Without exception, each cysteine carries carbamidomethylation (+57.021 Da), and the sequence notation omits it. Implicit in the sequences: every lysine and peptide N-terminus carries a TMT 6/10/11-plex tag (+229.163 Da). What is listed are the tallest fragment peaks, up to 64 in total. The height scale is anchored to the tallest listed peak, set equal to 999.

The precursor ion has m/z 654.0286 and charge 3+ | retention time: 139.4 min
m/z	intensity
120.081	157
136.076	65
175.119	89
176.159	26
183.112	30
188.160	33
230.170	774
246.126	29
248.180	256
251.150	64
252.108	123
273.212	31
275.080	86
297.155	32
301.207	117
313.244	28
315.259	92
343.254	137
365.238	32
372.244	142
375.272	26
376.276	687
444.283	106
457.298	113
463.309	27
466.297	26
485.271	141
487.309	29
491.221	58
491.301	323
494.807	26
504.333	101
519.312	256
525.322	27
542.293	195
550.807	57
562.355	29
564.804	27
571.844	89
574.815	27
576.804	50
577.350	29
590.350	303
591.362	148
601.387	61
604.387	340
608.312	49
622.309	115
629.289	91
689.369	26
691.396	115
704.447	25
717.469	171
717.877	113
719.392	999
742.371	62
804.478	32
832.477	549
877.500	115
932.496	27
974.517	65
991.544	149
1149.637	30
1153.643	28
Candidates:
1. AAFAELHNCIIDK 99%
Calculated mass: 1959.0654 Da
Precursor mass error: -0.7 ppm
Intensity explained: 73%
Bonds covered: 12 of 12
Protein: SPATS2-like protein (SPATS2L, Q9NUQ6)
Location: 255-267
Peak labels:
m/z 120.081: Imm-F
m/z 230.170: whole tag
m/z 251.150: int(LH)
m/z 252.108: int(HN)
m/z 273.212: a1
m/z 275.080: int(NC)
m/z 301.207: b1
m/z 372.244: b2
m/z 376.276: y1
m/z 485.271: b7++
m/z 491.301: y2
m/z 519.312: b3
m/z 542.293: b8++
m/z 562.355: a4
m/z 564.804: y7++
m/z 590.350: b4
m/z 604.387: y3
m/z 622.309: b9++
m/z 691.396: a5
m/z 717.469: y4
m/z 719.392: b5
m/z 804.478: a6
m/z 832.477: b6
m/z 877.500: y5
m/z 974.517: y6-NH3
m/z 991.544: y6

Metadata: Taxonomy: Homo sapiens. Proteins were subjected to digestion with trypsin. These are HCD spectra acquired on Q Exactive.